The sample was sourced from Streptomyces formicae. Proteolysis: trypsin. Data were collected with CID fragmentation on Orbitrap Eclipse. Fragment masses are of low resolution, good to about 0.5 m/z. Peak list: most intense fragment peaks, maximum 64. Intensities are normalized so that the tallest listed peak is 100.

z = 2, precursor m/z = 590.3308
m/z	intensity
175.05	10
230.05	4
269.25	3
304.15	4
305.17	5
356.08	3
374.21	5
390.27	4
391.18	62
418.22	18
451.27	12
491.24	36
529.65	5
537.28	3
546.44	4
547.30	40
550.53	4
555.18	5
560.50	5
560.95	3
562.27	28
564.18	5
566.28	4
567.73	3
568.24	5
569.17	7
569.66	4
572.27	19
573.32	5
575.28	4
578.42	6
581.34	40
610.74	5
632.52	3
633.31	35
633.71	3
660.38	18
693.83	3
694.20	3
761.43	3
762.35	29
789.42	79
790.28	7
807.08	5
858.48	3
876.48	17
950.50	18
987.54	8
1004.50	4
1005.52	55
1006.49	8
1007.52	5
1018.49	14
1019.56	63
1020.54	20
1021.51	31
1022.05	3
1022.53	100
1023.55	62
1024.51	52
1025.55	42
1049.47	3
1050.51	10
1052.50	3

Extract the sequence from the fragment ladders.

The precursor sits at m/z 590.3308 with charge 2+, so the neutral mass is 1178.647 Da.

Start at 19.018 (water plus a proton) and follow the y series from the C-terminus:
y1 175.05: +156.03 = R
y2 304.15: +129.10 = E
y3 391.18: +87.03 = S
y5 633.31: +242.13 = perhaps E + L/I, or N + Q (order unknown)
y6 762.35: +129.04 = E
What remains between the final y ion and the whole peptide (MH+)? 417.30 = L/I with the terminal +304.21

The b-ion series, read from the N-terminus, with a start of 1.007 (one proton):
b1 418.22: +417.21 = L/I with the terminal +304.21
b2 547.30: +129.08 = E
b3 660.38: +113.08 = L/I
b4 789.42: +129.04 = E
b5 876.48: +87.06 = S
b6 1005.52: +129.04 = E
From the last b ion to the whole peptide (MH+, less water): 156.12 = R

For the matched peptide, [TMTpro]-IELESER, the calculated mass is 1178.647 Da. The ladders do not distinguish L from I.

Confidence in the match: firm
Fragment matches: 175.05 (y(1)); 304.15 (y(2)); 374.21 (y(3)-NH3); 390.27 (a(1)); 391.18 (y(3)); 418.22 (b(1)); 547.30 (b(2)); 581.34 (precursor-H2O(2+)); 632.52 (a(3)); 633.31 (y(5)); 660.38 (b(3)); 761.43 (a(4)); 762.35 (y(6)); 789.42 (b(4)); 790.28 (b(4) iso1); 858.48 (b(5)-H2O); 876.48 (b(5)); 987.54 (b(6)-H2O); 1005.52 (b(6)); 1006.49 (b(6) iso1)